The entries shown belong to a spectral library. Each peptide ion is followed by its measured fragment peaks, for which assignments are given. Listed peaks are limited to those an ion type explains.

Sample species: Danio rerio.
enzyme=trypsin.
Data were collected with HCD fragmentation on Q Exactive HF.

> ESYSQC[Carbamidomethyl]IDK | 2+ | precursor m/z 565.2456
(129.10;0.23) (y1-H2O),(130.09;0.13) (y1-NH3),(136.08;1.00) (Y immonium),(147.11;0.25) (y1),(189.09;0.07) (a2),(199.07;0.10) (b2-H2O),(216.10;0.05) (internal-SQ),(217.08;0.07) (b2),(223.11;0.19) (internal-SY-CO),(233.09;0.13) (internal-SY-H2O)
(251.10;0.20) (internal-SY),(262.14;0.21) (y2),(332.16;0.08) (y5++),(375.23;0.06) (y3),(449.17;0.04) (b4-H2O),(535.25;0.23) (y4),(646.29;0.11) (y5-NH3),(663.31;0.15) (y5),(750.35;0.55) (y6),(913.41;0.17) (y7)
(1000.45;0.05) (y8)
Match confidence: 0.99

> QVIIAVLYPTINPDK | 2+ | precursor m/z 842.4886
(129.10;0.17) (y1-H2O),(136.08;0.10) (Y immonium),(147.11;0.11) (y1),(185.17;0.07) (internal-VI-CO),(199.18;0.07) (internal-II-CO),(200.14;0.69) (a2),(210.12;0.23) (b2-H2O),(211.11;0.06) (b2-NH3),(213.16;0.14) (internal-VI),(227.18;0.08) (internal-II)
(228.13;0.85) (b2),(284.20;0.11) (internal-IAV),(298.21;0.06) (internal-IIA),(323.21;0.27) (b3-H2O),(324.19;0.17) (b3-NH3),(341.22;0.58) (b3),(359.19;0.24) (y3),(397.28;0.12) (internal-VIIA),(426.24;0.20) (internal-PTIN),(436.29;0.11) (b4-H2O)
(437.28;0.22) (b4-NH3),(454.30;0.14) (b4),(456.21;0.06) (y4-NH3),(473.24;0.37) (y4),(497.35;0.06) (a5),(507.33;0.14) (b5-H2O),(508.32;0.33) (b5-NH3),(525.34;0.19) (b5),(586.32;0.11) (y5),(606.40;0.07) (b6-H2O)
(624.41;0.18) (b6),(719.49;0.05) (b7-H2O),(767.40;0.07) (y7-NH3),(784.42;1.00) (y7),(947.49;0.76) (y8),(1060.57;0.64) (y9),(1159.64;0.44) (y10),(1230.68;0.55) (y11),(1343.77;0.33) (y12),(1456.85;0.23) (y13)
Match confidence: 0.99

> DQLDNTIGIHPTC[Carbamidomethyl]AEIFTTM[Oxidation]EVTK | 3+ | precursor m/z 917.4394
(110.07;0.09) (H immonium),(129.10;0.05) (y1-H2O),(147.11;0.05) (y1),(216.10;0.09) (a2),(226.08;0.10) (b2-H2O),(227.07;0.18) (b2-NH3),(235.12;0.06) (internal-HP),(244.09;1.00) (b2),(248.16;0.09) (y2),(308.17;0.08) (internal-GIH)
(312.16;0.05) (y5++),(347.23;0.05) (y3),(357.18;0.11) (b3),(421.26;0.04) (internal-IGIH),(455.18;0.04) (b4-NH3),(472.21;0.05) (b4),(476.27;0.04) (y4),(623.31;0.04) (y5),(669.28;0.05) (b6-H2O),(670.27;0.04) (b6-NH3)
(687.30;0.05) (b6),(724.36;0.09) (y6),(761.41;0.04) (y7-CH4SO),(783.36;0.03) (b7-NH3),(822.39;0.06) (y14++),(825.40;0.15) (y7),(858.92;0.05) (y15-CH4SO++),(881.91;0.09) (y15-H2O++),(890.92;0.11) (y15++),(908.48;0.09) (y8-CH4SO)
(943.97;0.07) (y17-CH4SO++),(972.47;0.24) (y8),(975.97;0.21) (y17++),(1000.52;0.06) (y18-CH4SO++),(1021.56;0.03) (y9-CH4SO),(1032.51;0.13) (y18++),(1083.04;0.08) (y19++),(1085.56;0.07) (y9),(1108.06;0.05) (y20-CH4SO++),(1140.06;0.11) (y20++)
(1165.58;0.12) (y21-CH4SO++),(1189.07;0.08) (y21-NH3++),(1197.58;0.25) (y21++),(1214.60;0.06) (y10),(1222.12;0.10) (y22-CH4SO++),(1245.60;0.05) (y22-NH3++),(1254.12;0.20) (y22++),(1579.77;0.09) (y14-CH4SO),(1643.77;0.20) (y14),(1780.84;0.04) (y15)
Match confidence: 0.99

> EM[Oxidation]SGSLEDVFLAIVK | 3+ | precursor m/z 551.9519
(120.08;0.61) (F immonium),(129.10;0.15) (y1-H2O),(130.09;0.13) (y1-NH3),(147.11;0.24) (y1),(185.13;0.07) (internal-LA),(217.08;0.07) (internal-ED-CO),(227.07;0.10) (internal-ED-H2O),(232.09;0.07) (internal-SGS),(233.16;0.08) (internal-FL-CO),(243.13;0.10) (internal-LE)
(245.08;0.09) (internal-ED),(246.18;0.24) (y2),(259.08;0.14) (b2-H2O),(261.16;0.13) (internal-FL),(277.09;0.07) (b2),(332.20;0.29) (internal-FLA),(346.11;0.07) (b3-H2O),(359.27;0.14) (y3),(430.30;0.25) (y4),(490.16;0.23) (b5-H2O)
(508.17;0.15) (b5),(543.38;0.37) (y5),(557.25;0.09) (b6-CH4SO),(603.24;0.20) (b6-H2O),(621.25;0.16) (b6),(690.46;1.00) (y6),(789.52;0.13) (y7),(865.33;0.22) (b8),(904.55;0.22) (y8)
Match confidence: 0.99